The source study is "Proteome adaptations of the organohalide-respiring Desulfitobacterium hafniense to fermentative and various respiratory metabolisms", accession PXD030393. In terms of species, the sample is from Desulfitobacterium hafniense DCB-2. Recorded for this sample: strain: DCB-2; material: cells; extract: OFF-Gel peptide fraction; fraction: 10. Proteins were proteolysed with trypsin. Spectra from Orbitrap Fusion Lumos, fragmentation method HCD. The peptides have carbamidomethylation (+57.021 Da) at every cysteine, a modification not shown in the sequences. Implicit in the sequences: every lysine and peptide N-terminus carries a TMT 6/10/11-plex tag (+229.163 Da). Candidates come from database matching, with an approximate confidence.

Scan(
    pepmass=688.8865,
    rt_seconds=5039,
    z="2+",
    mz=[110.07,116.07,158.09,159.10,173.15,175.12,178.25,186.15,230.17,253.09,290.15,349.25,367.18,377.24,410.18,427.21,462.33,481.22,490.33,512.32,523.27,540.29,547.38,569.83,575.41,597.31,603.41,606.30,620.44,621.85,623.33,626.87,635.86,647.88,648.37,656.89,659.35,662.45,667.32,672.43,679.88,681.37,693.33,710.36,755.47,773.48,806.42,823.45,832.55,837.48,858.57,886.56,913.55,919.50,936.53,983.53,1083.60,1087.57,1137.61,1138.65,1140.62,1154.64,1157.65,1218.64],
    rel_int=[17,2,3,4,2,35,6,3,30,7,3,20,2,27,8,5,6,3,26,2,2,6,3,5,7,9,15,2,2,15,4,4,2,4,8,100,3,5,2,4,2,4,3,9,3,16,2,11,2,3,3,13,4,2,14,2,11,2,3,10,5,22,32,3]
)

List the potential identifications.
FLISM[+15.9949]LHDR (high)

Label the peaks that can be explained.
| m/z | ion |
|---|---|
| 656.89 | precursor-CH4SO²⁺ |
| 175.12 | y1 |
| 230.17 | intact tag |
| 377.24 | b1 |
| 490.33 | b2 |
| 349.25 | a1 |
| 110.07 | Imm-H |
| 773.48 | b5-CH4SO |
| 603.41 | b3 |
| 936.53 | y8-CH4SO |
| 886.56 | b6-CH4SO |
| 823.45 | y7-CH4SO |
| 1138.65 | b8-CH4SO |
| 710.36 | y6-CH4SO |
| 410.18 | y3-NH3 |
| 575.41 | a3 |
| 462.33 | a2 |
| 540.29 | y4 |
| 427.21 | y3 |
| 672.43 | b4-H2O |
| 623.33 | y5-CH4SO |
| 290.15 | y2 |
| 837.48 | b5 |
| 158.09 | y1-NH3 |
| 523.27 | y4-NH3 |
| 679.88 | precursor-H2O²⁺ |